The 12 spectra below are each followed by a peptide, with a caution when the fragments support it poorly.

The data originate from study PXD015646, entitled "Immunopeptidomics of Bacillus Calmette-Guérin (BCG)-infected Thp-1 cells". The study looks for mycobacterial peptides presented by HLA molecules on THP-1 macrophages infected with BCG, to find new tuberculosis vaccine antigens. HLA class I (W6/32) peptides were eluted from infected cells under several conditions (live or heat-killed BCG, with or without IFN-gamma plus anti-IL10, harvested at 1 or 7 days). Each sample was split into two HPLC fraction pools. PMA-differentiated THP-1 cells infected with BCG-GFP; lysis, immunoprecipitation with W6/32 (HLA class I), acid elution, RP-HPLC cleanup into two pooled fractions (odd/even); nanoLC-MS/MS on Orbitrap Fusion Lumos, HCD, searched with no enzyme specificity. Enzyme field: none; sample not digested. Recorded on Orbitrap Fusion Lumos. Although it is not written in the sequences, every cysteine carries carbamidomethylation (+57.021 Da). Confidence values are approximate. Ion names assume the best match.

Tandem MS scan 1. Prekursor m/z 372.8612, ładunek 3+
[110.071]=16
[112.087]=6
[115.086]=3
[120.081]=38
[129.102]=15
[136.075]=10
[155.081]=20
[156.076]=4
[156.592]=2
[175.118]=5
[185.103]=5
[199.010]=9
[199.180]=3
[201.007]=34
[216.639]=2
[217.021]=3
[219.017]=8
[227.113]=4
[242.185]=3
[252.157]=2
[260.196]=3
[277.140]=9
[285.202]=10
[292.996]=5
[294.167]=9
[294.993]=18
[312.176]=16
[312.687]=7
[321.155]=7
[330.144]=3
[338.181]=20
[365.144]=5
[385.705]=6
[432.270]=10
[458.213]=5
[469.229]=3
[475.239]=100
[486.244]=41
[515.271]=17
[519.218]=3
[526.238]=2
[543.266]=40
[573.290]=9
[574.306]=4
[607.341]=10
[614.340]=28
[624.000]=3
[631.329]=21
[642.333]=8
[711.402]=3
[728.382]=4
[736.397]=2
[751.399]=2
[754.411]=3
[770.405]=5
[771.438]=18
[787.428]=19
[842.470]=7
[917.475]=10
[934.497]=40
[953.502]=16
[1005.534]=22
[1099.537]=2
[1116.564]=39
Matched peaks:
* 110.071 = Imm-H
* 112.087 = Imm-R-NH3
* 136.075 = Imm-Y
* 321.155 = y2-NH3
* 338.181 = y2
* 458.213 = y3-NH3
* 475.239 = y3
* 486.244 = b5
* 515.271 = a6
* 543.266 = b6
* 574.306 = y4
* 614.340 = a7
* 631.329 = y5
* 642.333 = b7
* 917.475 = b9-H2O
* 1116.564 = prec
Matches: {"PPPGHGVHRY": "very likely"}
Stretches of unproven order: P1-H5, R9-Y10

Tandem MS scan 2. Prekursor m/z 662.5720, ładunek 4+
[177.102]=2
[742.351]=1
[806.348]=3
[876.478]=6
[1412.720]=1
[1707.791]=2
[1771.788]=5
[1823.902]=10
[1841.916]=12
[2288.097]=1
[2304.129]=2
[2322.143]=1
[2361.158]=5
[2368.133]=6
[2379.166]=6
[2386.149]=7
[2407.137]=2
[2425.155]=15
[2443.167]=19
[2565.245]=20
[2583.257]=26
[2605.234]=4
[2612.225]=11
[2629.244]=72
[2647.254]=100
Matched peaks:
* 177.102 = a2
* 742.351 = b8-CH4SO
* 806.348 = b8
* 876.478 = y6
* 1412.720 = y10
* 1707.791 = b16-CH4SO
* 1771.788 = b16
* 1823.902 = y14-H2O
* 1841.916 = y14
* 2322.143 = y19-CH4SO
* 2368.133 = y19-H2O
* 2379.166 = y20-CH4SO
* 2386.149 = y19
* 2425.155 = y20-H2O
* 2443.167 = y20
* 2647.254 = prec
Matches: {"GFGPGKM(+15.99)DSRGEHRQDRRERPY": "toss-up"}

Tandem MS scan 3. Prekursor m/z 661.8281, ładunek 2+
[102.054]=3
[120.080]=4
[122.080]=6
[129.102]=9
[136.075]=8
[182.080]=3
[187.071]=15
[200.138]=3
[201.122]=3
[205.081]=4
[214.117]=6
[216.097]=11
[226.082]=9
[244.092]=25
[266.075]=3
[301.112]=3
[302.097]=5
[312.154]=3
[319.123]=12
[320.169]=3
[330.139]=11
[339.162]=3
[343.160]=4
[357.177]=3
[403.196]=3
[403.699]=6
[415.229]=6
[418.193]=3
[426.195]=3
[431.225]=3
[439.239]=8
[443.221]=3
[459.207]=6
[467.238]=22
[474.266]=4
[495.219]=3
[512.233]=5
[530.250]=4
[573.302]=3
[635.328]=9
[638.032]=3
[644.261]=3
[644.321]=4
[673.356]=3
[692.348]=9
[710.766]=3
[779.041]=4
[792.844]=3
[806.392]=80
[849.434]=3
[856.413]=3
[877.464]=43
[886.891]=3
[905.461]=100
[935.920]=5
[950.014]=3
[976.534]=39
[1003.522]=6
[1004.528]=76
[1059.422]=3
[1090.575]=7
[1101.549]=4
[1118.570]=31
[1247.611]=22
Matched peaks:
* 102.054 = Imm-E
* 120.080 = Imm-F
* 136.075 = Imm-Y
* 187.071 = y2-H2O
* 205.081 = y2
* 214.117 = NV internal
* 216.097 = NE-CO internal
* 226.082 = NE-H2O internal
* 244.092 = NE internal
* 301.112 = y3-H2O
* 302.097 = y3-NH3
* 319.123 = y3
* 320.169 = b2
* 343.160 = VNE internal
* 403.699 = b7(2+)
* 418.193 = y4
* 439.239 = a3
* 467.238 = b3
* 635.328 = b5
* 692.348 = b6
* 806.392 = b7
* 856.413 = y9
* 877.464 = a8
* 905.461 = b8
* 976.534 = a9
* 1004.528 = b9
* 1090.575 = a10
* 1101.549 = b10-NH3
* 1118.570 = b10
* 1247.611 = b11
Matches: {"RYFPAGNVVNEG": "near certain"}
Stretches of unproven order: R1-Y2, P4-A5

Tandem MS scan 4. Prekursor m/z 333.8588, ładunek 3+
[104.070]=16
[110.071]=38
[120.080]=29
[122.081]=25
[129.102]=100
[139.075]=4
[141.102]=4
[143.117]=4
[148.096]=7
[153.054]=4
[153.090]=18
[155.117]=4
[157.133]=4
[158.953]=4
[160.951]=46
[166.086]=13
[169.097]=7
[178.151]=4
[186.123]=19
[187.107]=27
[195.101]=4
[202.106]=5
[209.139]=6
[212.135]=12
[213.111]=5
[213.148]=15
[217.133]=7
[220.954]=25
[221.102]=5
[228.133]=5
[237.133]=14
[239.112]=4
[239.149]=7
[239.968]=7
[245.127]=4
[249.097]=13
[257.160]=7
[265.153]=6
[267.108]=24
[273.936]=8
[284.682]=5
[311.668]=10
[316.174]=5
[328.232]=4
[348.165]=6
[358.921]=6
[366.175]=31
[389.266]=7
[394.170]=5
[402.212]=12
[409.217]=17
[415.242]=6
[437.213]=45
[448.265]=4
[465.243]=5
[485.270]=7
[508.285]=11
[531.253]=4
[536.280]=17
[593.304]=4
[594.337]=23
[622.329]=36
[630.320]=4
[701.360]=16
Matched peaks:
* 110.071 = Imm-H
* 120.080 = Imm-F
* 141.102 = b3-H2O(2+)
* 143.117 = a2
* 166.086 = y1
* 265.153 = y2
* 402.212 = y3
* 531.253 = y4
* 630.320 = y5
* 701.360 = y6
Matches: {"IGKAVEHVF": "near certain"}
Stretches of unproven order: I1-K3

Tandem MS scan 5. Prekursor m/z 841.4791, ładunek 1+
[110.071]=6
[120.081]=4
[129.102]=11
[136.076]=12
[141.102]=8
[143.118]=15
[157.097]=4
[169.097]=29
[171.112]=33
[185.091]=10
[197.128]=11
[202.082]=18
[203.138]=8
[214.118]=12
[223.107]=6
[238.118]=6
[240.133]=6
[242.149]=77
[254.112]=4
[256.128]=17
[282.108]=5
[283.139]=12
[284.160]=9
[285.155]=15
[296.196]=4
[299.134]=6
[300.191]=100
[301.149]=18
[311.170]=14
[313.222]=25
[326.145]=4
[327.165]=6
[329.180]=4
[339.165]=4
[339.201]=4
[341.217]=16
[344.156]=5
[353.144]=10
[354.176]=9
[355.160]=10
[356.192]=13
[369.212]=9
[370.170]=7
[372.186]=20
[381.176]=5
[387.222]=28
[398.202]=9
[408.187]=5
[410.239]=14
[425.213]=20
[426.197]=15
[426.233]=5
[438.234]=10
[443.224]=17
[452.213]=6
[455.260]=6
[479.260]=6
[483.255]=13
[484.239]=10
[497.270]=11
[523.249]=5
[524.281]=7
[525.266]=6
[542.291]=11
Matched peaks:
* 141.102 = PA-CO internal
* 143.118 = a2
* 157.097 = SP-CO internal
* 169.097 = PA internal
* 171.112 = b2
* 185.091 = SP internal
* 202.082 = NS internal
* 203.138 = y2
* 214.118 = VN internal
* 238.118 = SPA-H2O internal
* 242.149 = b3
* 256.128 = SPA internal
* 283.139 = VNS-H2O internal
* 285.155 = AVN internal
* 299.134 = NSP internal
* 300.191 = y3
* 301.149 = VNS internal
* 313.222 = a4
* 341.217 = b4
* 356.192 = AAVN internal
* 369.212 = y4-H2O
* 370.170 = NSPA internal
* 372.186 = AVNS internal
* 387.222 = y4
* 398.202 = VNSP internal
* 438.234 = b5-NH3
* 455.260 = b5
* 483.255 = y5-H2O
* 484.239 = y5-NH3
* 524.281 = b6-H2O
* 525.266 = b6-NH3
* 542.291 = b6
Matches: {"VAAVNSPAL": "near certain"}
Stretches of unproven order: V1-A2, A8-L9

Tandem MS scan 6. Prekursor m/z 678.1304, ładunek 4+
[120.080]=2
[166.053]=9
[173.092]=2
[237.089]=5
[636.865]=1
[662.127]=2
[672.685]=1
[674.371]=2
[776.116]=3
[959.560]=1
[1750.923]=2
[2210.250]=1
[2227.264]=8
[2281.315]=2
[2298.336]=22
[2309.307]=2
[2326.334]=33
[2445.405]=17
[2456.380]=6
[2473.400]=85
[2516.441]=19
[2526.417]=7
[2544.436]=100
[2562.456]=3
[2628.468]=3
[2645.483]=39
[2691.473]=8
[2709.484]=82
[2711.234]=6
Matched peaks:
* 120.080 = Imm-F
* 166.053 = y1
* 173.092 = b3(2+)
* 237.089 = y2
* 662.127 = prec-CH4SO(4+)
* 776.116 = b20(3+)
* 959.560 = b8
* 1750.923 = y15
* 2210.250 = b19-NH3
* 2227.264 = b19
* 2298.336 = a20
* 2309.307 = b20-NH3
* 2326.334 = b20
* 2445.405 = a21
* 2456.380 = b21-NH3
* 2473.400 = b21
* 2516.441 = a22
* 2526.417 = b22-H2O
* 2544.436 = b22
* 2709.484 = prec
Matches: {"(+42.01)-SSKRTKTKTKKRPQRATSNVFAM(+15.99)": "very likely"}
Stretches of unproven order: S1-K3, R4-K8, T9-N19

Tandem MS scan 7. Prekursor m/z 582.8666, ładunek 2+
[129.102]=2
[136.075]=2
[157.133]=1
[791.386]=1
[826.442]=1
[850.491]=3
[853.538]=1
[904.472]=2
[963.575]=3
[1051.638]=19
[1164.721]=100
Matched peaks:
* 136.075 = Imm-Y
* 157.133 = a2
* 850.491 = y6-NH3
* 853.538 = b7-NH3
* 963.575 = y7-NH3
* 1164.721 = prec
Matches: {"ALIFRRIYL": "toss-up"}

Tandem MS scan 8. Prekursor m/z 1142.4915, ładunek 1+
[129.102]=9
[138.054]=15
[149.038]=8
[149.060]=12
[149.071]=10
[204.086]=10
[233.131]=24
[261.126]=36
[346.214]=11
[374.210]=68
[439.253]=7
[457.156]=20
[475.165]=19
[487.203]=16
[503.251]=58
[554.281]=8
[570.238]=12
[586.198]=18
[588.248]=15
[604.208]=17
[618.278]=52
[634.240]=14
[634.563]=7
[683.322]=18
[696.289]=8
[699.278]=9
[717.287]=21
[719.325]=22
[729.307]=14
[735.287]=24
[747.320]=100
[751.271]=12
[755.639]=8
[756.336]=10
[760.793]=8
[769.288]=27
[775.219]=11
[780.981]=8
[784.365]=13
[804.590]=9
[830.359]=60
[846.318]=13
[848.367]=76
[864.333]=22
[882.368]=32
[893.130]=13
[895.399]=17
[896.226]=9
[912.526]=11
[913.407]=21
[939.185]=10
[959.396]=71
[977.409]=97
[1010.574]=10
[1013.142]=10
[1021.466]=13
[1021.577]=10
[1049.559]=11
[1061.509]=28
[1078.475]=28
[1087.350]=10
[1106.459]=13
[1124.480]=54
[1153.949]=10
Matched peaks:
* 233.131 = a2
* 261.126 = b2
* 346.214 = a3
* 374.210 = b3
* 439.253 = b4-CH4SO
* 475.165 = EDET internal
* 487.203 = IEDE internal
* 503.251 = b4
* 554.281 = b5-CH4SO
* 618.278 = b5
* 683.322 = b6-CH4SO
* 719.325 = a6
* 729.307 = b6-H2O
* 747.320 = b6
* 751.271 = y6-H2O
* 769.288 = y6
* 784.365 = b7-CH4SO
* 830.359 = b7-H2O
* 848.367 = b7
* 882.368 = y7
* 913.407 = b8-CH4SO
* 959.396 = b8-H2O
* 977.409 = b8
* 1124.480 = prec-H2O
Matches: {"M(+15.99)IIEDETEF": "near certain"}
Stretches of unproven order: M1-I2

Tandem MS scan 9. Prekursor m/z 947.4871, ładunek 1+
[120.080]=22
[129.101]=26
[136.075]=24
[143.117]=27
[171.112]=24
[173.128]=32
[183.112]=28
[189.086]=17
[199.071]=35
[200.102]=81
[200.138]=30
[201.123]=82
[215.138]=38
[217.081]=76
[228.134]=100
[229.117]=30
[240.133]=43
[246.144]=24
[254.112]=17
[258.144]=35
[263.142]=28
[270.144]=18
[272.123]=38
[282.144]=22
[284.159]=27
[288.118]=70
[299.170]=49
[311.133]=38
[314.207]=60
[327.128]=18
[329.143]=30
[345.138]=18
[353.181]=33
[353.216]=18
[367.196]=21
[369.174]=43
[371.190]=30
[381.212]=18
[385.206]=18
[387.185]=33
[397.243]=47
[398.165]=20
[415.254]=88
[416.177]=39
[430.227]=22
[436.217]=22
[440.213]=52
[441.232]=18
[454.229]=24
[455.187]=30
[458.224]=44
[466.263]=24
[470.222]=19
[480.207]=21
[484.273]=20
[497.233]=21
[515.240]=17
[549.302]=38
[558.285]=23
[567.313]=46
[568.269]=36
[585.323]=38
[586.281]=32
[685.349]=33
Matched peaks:
* 143.117 = a2
* 171.112 = b2
* 258.144 = b3
* 263.142 = y2
* 369.174 = b4-H2O
* 387.185 = b4
* 430.227 = a5
* 440.213 = b5-H2O
* 458.224 = b5
* 558.285 = a6
* 568.269 = b6-H2O
* 586.281 = b6
* 685.349 = b7
Matches: {"GLSEAQVML": "near certain"}
Stretches of unproven order: G1-L2, M8-L9

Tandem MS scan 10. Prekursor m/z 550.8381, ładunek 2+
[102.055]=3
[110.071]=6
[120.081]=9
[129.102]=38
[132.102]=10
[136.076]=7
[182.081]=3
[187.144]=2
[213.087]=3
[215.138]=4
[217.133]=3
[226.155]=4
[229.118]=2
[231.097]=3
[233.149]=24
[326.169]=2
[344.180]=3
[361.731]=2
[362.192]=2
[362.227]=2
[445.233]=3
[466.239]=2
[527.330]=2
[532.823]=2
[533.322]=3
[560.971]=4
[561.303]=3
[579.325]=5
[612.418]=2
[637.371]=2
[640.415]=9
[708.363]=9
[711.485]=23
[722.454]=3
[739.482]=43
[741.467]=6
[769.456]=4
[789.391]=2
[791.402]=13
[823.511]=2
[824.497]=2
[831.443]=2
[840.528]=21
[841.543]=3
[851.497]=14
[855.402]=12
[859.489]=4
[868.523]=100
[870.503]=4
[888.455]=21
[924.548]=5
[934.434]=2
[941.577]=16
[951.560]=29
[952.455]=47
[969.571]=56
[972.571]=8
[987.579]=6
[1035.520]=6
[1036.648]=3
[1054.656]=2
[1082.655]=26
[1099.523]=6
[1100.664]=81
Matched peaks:
* 102.055 = Imm-E
* 132.102 = y1
* 213.087 = ET-H2O internal
* 215.138 = y2-H2O
* 229.118 = VE internal
* 231.097 = ET internal
* 233.149 = y2
* 344.180 = y3-H2O
* 361.731 = b6-NH3(2+)
* 362.192 = y3
* 527.330 = b4
* 612.418 = a5
* 640.415 = b5
* 711.485 = a6
* 722.454 = b6-NH3
* 739.482 = b6
* 840.528 = a7
* 851.497 = b7-NH3
* 859.489 = y7
* 868.523 = b7
* 941.577 = a8
* 951.560 = b8-H2O
* 969.571 = b8
* 972.571 = y8
* 1100.664 = prec
Matches: {"KLRELVETL": "near certain"}
Stretches of unproven order: R3-E4

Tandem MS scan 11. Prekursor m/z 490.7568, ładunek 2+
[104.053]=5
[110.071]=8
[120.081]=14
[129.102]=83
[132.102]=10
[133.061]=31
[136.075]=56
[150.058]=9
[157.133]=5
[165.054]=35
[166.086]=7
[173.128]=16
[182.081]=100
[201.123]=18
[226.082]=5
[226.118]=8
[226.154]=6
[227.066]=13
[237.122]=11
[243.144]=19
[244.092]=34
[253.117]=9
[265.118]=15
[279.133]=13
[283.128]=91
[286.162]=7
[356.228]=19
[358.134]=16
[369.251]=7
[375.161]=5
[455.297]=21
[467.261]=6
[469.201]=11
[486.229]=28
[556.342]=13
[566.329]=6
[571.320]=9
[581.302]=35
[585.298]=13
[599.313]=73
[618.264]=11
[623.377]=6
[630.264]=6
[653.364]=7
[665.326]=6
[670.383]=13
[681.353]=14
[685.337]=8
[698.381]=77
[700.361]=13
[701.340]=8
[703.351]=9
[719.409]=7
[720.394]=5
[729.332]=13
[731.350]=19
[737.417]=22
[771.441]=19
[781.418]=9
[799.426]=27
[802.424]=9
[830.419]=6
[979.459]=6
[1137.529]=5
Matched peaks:
* 136.075 = Imm-Y
* 173.128 = VT-CO internal
* 182.081 = y1
* 201.123 = VT internal
* 226.082 = b2-H2O
* 227.066 = b2-NH3
* 243.144 = NK internal
* 244.092 = b2
* 265.118 = y2-H2O
* 283.128 = y2
* 356.228 = NKI internal
* 358.134 = b3
* 455.297 = NKIV internal
* 469.201 = b4-NH3
* 486.229 = b4
* 571.320 = a5
* 581.302 = b5-H2O
* 599.313 = b5
* 623.377 = y5
* 670.383 = a6
* 681.353 = b6-NH3
* 698.381 = b6
* 719.409 = y6-H2O
* 720.394 = y6-NH3
* 737.417 = y6
* 781.418 = b7-H2O
* 799.426 = b7
Matches: {"DQNKIVTY": "near certain"}
Stretches of unproven order: D1-Q2

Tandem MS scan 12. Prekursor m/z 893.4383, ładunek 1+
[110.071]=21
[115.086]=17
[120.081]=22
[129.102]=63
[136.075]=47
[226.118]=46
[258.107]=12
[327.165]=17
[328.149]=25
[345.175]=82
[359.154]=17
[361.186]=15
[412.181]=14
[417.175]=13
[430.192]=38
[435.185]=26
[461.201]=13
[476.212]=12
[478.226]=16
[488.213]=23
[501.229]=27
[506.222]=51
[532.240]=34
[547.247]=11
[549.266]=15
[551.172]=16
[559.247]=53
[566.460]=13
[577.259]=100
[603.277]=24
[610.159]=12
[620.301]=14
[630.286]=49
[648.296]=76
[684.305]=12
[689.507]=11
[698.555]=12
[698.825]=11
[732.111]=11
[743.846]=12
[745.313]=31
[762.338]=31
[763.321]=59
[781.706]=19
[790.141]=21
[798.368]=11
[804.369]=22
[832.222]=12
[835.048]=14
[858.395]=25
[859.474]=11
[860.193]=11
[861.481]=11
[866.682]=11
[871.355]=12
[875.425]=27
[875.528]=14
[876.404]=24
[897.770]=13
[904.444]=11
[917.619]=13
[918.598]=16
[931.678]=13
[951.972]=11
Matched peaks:
* 120.081 = Imm-F
* 258.107 = DAA internal
* 359.154 = ATDA internal
* 417.175 = b4-H2O
* 435.185 = b4
* 478.226 = a5
* 488.213 = b5-H2O
* 506.222 = b5
* 549.266 = a6
* 559.247 = b6-H2O
* 577.259 = b6
* 620.301 = a7
* 630.286 = b7-H2O
* 648.296 = b7
* 745.313 = b8-NH3
* 762.338 = b8
* 875.425 = prec-H2O
* 876.404 = prec-NH3
Matches: {"FATDAAANL": "near certain"}
Stretches of unproven order: F1-D4